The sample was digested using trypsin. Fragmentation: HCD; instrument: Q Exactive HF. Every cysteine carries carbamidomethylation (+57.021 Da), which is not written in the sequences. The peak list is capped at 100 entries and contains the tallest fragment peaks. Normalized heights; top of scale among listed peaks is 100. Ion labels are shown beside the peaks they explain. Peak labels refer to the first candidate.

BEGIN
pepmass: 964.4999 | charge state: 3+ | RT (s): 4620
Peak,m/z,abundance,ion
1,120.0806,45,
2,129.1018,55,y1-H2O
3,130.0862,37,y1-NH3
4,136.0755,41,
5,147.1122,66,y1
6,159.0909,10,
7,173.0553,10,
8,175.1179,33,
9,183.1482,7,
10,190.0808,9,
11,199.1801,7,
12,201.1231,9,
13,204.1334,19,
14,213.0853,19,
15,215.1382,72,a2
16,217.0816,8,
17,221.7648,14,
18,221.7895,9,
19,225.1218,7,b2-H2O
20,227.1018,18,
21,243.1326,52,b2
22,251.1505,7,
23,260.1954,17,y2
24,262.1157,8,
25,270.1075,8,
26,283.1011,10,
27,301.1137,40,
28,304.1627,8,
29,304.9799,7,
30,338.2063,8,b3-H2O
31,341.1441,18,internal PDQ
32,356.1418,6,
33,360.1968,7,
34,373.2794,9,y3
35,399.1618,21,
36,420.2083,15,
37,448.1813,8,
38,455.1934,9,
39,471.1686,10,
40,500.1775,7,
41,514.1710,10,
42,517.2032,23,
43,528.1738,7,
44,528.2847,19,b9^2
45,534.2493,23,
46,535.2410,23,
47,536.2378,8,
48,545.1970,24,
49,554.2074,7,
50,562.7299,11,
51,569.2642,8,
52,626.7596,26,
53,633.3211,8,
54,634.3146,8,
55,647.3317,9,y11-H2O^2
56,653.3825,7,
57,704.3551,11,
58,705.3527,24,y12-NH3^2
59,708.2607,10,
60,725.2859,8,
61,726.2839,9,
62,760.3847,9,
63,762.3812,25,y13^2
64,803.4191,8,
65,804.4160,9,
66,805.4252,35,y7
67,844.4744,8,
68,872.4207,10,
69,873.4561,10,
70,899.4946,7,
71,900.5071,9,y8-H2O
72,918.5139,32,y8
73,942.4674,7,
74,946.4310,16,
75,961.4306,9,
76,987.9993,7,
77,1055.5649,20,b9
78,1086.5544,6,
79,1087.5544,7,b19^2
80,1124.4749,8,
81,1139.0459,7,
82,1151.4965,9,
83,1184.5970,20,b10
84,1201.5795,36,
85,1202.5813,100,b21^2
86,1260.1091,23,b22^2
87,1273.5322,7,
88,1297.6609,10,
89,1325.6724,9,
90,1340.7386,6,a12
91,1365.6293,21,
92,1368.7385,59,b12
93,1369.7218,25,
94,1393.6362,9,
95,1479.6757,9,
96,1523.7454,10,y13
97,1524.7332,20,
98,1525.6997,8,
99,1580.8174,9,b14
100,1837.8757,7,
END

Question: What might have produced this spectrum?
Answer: EILAETIREELAPDQQHLSTEDLIK
Confidence: firm
Other candidates: none

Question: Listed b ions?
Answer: b2, b9, b10, b12, b14, b19, b21 and b22.